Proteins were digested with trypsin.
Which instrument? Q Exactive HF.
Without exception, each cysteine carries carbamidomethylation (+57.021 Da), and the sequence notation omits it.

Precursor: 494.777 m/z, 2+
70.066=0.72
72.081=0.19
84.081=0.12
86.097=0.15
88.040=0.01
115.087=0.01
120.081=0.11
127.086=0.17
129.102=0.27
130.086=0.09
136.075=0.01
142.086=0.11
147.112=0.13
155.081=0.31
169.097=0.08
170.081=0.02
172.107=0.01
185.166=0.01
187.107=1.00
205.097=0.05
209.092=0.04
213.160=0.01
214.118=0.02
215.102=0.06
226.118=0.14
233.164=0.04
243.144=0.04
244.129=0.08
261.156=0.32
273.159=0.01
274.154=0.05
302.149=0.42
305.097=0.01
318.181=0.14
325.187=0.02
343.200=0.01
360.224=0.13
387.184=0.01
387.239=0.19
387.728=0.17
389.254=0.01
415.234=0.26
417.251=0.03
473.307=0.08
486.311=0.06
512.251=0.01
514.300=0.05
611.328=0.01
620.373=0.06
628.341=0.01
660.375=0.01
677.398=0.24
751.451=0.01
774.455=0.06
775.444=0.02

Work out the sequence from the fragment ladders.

At charge 2+, a precursor m/z of 494.777 gives a neutral mass of 987.539 Da.

y ions read from the C-terminal end; the starting point is water plus a proton (19.018):
y1 147.112: +128.094 = K
y2 261.156: +114.044 = N
y3 360.224: +99.068 = V
y4 473.307: +113.083 = L/I
y5 620.373: +147.066 = F
y6 677.398: +57.025 = G
y7 774.455: +97.057 = P
Going from the last y ion to the whole peptide (MH+): 214.09 = a gap consistent with D + V

These singly charged ions give only part of the sequence: [214.09 Da]PGFLVNK. Mass does not tell L from I, so L stands for either.

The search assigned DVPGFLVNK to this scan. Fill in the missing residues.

214.09 Da is DV, whose residues add up to 214.095.
The peptide's calculated mass is 987.539 Da.

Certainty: very high
Assigned peaks: 187.107 [a2], 70.066 [immonium P], 302.149 [int. PGF], 261.156 [y2], 155.081 [int. PG], 129.102 [y1-H2O], 415.234 [int. PGFL], 677.398 [y6], 72.081 [immonium V], 127.086 [int. PG-CO], 387.728 [y7^2], 86.097 [immonium L/I], 318.181 [int. GFL], 147.112 [y1], 360.224 [y3], 84.081 [immonium K-NH3], 120.081 [immonium F], 130.086 [y1-NH3], 244.129 [y2-NH3], 473.307 [y4], 620.373 [y5], 215.102 [b2], 774.455 [y7], 514.300 [int. PGFLV], 205.097 [int. GF], 243.144 [y2-H2O], 417.251 [int. GFLV], 214.118 [int. VN], 343.200 [y3-NH3], 88.040 [a1], 213.160 [int. LV], 185.166 [int. LV-CO], 660.375 [y6-NH3], 628.341 [int. PGFLVN]